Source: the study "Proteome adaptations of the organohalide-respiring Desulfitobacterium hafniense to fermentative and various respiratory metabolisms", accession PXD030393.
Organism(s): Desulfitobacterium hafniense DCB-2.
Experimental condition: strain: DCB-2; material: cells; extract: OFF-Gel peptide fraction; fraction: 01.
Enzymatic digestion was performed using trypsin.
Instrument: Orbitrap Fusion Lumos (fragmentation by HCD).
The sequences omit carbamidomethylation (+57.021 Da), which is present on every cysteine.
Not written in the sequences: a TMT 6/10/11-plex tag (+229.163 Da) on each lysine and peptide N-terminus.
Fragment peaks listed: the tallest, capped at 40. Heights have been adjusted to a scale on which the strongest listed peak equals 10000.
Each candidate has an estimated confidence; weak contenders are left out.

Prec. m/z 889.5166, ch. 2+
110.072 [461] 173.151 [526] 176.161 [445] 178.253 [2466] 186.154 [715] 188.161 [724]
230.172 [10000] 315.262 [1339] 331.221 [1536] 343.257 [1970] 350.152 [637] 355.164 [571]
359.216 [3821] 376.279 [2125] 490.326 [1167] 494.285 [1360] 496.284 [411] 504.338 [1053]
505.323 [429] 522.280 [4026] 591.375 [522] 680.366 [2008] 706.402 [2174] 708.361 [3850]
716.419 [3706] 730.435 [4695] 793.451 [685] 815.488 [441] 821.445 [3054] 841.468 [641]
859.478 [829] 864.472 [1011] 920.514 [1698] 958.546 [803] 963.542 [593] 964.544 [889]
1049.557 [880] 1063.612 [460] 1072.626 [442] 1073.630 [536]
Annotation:
- whole tag, 230.172
- y4+, 716.419
- b4+, 706.402
- y1+, 376.279
- b1+, 343.257
- a1+, 315.262
- b2+, 490.326
- b6+, 864.472
- b7+, 963.542
- y8+ isotope, 1073.630
- b3+, 591.375
- y8+, 1072.626
- y5+, 815.488
- y2+, 505.323
Best hit: LFTN[Deamidated]GTVVPNEK
How sure: 0.99
Mods: deamidation on N4
Error: +8.9 ppm
Cleavages seen: 9 of 11
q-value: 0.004
Order taken from the database: G5-T6, P9-N10